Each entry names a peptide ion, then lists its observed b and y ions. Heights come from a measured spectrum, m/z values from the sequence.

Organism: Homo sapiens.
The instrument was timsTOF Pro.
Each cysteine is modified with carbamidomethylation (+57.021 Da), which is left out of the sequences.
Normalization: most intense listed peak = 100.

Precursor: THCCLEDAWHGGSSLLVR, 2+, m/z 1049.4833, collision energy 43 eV
1182.6378|57 "y11"
1111.6007|23 "y10"
925.5214|22 "y9"
788.4625|36 "y8"
731.4410|62 "y7"
559.1752|42 "b4"
387.2714|71 "y3"
239.1139|100 "b2"

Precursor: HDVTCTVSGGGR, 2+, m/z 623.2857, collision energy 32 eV
1108.5051|62 "y11"
1014.4309|28 "b10"
993.4782|38 "y10"
894.4098|62 "y9"
813.3560|34 "b7"
793.3621|59 "y8"
714.2875|29 "b6"
633.3315|6 "y7"
613.2399|14 "b5"
532.2838|26 "y6"
453.2092|32 "b4"
433.2154|74 "y5"
352.1616|100 "b3"
346.1833|30 "y4"
289.1619|38 "y3"
253.0931|62 "b2"

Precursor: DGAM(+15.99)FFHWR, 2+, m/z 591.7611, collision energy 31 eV
1010.4665|23 "y7"
939.4294|21 "y6"
822.3239|21 "b7"
792.3940|65 "y5"
685.2650|24 "b6"
645.3256|76 "y4"
538.1966|29 "b5"
498.2572|73 "y3"
391.1282|69 "b4"
361.1983|56 "y2"
244.0928|100 "b3"

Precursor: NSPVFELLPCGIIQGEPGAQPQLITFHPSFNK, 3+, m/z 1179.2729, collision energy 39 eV
1331.7107|53 "y11"
1318.6681|92 "y24^2+"
1105.0736|77 "y20^2+"
900.4825|62 "b8"
891.4703|91 "y16^2+"
787.3985|74 "b7"
729.3679|100 "y6"
714.8853|86 "y12^2+"
674.3144|36 "b6"
592.3090|69 "y5"
545.2719|54 "b5"
398.2034|33 "b4"

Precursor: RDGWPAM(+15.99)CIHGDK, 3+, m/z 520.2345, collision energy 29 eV
947.4073|21 "y8"
876.3702|57 "y7"
830.3614|30 "b7"
729.3348|74 "y6"
683.3260|40 "b6"
569.3042|40 "y5"
515.2361|100 "b4"
456.2201|41 "y4"
415.6843|47 "b7^2+"
329.1568|78 "b3"
319.1612|28 "y3"
272.1353|46 "b2"

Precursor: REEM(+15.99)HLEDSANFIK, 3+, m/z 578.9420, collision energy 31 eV
1328.5536|8 "b11"
1214.5106|27 "b10"
1173.5898|30 "y10"
1036.5310|44 "y9"
941.4146|20 "b7"
923.4469|34 "y8"
812.3719|36 "b6"
794.4043|50 "y7"
738.3146|80 "b12^2+"
725.3376|51 "y12^2+"
699.2879|35 "b5"
679.3774|59 "y6"
664.7804|100 "b11^2+"
660.8163|76 "y11^2+"
607.7590|44 "b10^2+"
592.3453|17 "y5"
587.2986|35 "y10^2+"
572.2404|68 "b9^2+"
562.2290|52 "b4"
528.7244|67 "b8^2+"
521.3082|24 "y4"
471.2109|85 "b7^2+"
415.1936|55 "b3"
407.2653|50 "y3"
406.6896|64 "b6^2+"
350.1476|50 "b5^2+"
286.1510|86 "b2"
261.1577|42 "y4^2+"
260.1969|33 "y2"

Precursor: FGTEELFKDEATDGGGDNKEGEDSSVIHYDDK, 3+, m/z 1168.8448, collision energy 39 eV
1414.6227|38 "b27^2+"
1414.6101|41 "y26^2+"
1221.5144|67 "b23^2+"
1178.5323|85 "y10"
1164.0010|74 "b22^2+"
1119.4751|77 "y21^2+"
1063.5055|36 "y9"
1011.4378|95 "y19^2+"
952.4775|95 "b8"
868.3921|84 "y15^2+"
790.3730|80 "y6"
677.3141|46 "b6"
677.2889|100 "y5"
540.2300|44 "y4"

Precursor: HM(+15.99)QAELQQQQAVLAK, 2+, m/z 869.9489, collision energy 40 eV
1454.7961|13 "y13"
1326.7375|100 "y12"
1238.5582|29 "b10"
1126.6578|25 "y10"
885.5153|35 "y8"
854.3825|61 "b7"
757.4567|53 "y7"
726.3239|57 "b6"
629.3981|69 "y6"
613.2399|43 "b5"
501.3395|28 "y5"
484.1973|57 "b4"
413.1602|64 "b3"
331.2340|53 "y3"
285.1016|71 "b2"

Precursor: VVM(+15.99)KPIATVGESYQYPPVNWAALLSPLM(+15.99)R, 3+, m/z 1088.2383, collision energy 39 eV
1366.2118|37 "b25^2+"
1322.6958|59 "b24^2+"
1266.1538|40 "b23^2+"
1209.6117|10 "b22^2+"
1174.0931|64 "b21^2+"
1173.6449|10 "y10"
1138.5746|64 "b20^2+"
988.5135|10 "b18^2+"
987.5656|33 "y9"
955.5645|33 "b9"
916.5284|36 "y8"
890.4529|95 "b16^2+"
856.4961|23 "b8"
845.4913|30 "y7"
841.9266|28 "b15^2+"
790.9345|100 "y14^2+"
760.3949|64 "b14^2+"
755.4484|50 "b7"
732.4073|53 "y6"
619.3232|47 "y5"
532.2912|40 "y4"
474.2745|26 "b4"
366.7073|54 "y6^2+"